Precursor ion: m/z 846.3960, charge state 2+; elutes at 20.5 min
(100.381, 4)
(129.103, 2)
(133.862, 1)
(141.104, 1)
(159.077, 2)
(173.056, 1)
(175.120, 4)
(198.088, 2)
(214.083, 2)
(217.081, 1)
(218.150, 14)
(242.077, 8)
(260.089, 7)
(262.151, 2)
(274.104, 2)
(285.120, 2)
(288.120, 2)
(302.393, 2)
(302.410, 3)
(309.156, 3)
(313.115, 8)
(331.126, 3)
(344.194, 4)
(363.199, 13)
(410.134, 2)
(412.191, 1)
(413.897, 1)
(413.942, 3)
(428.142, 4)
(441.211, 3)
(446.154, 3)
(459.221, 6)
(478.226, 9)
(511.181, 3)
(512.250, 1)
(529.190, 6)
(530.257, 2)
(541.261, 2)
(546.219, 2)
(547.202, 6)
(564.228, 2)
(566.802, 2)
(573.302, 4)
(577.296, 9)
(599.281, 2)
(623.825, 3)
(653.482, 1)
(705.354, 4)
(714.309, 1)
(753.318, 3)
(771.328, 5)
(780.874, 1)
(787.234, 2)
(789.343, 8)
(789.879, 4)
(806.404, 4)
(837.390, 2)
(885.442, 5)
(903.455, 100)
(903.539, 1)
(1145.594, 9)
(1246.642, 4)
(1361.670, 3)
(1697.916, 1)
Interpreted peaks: y1 +R 175.120; y2 +S 262.151; y3 +T 363.199; y4 +D 478.226; y5 +V 577.296; y6 +Q 705.354; y7 +T 806.404; y8 +P 903.455; y9 +K(gg) 1145.594; y9++ 573.302; y10 +T 1246.642; y10++ 623.825; y11 +D 1361.670; b2 +DG 173.056; b3 +S 260.089; b4 +A 331.126; b5 +D 446.154; b6 +T 547.202; b7 +K(gg) 789.343; y8-H2O 885.442; b3-H2O 242.077; b4-H2O 313.115; b5-H2O 428.142; b6-H2O 529.190; b7-H2O 771.328; b11-NH3++ 599.281; parent-H2O++ 837.390; internal-SA 159.077; internal-DT 217.081; internal-SAD 274.104; internal-ADT 288.120; internal-TK(gg) 344.194; internal-DTK(gg)-H2O 441.211; internal-DTK(gg) 459.221; internal-ADTK(gg) 530.257; internal-PTQVD 541.261
Top candidate: DGSADTK(gg)PTQVDTSR (99%)
Formula: C66H110N22O30; Monoisotopic mass: 1690.7758 Da; Bonds covered: 13 of 14; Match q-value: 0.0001; From protein: Leucine-rich repeat neuronal protein 1 (LRRN1, Q6UXK5); Neutral mass: 1690.777 Da; Stretches of unproven order: D1-G2

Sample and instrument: The sample was prepared from Homo sapiens. Peptides were generated by digestion with trypsin. Instrument used: Q Exactive. Fragmentation used: HCD.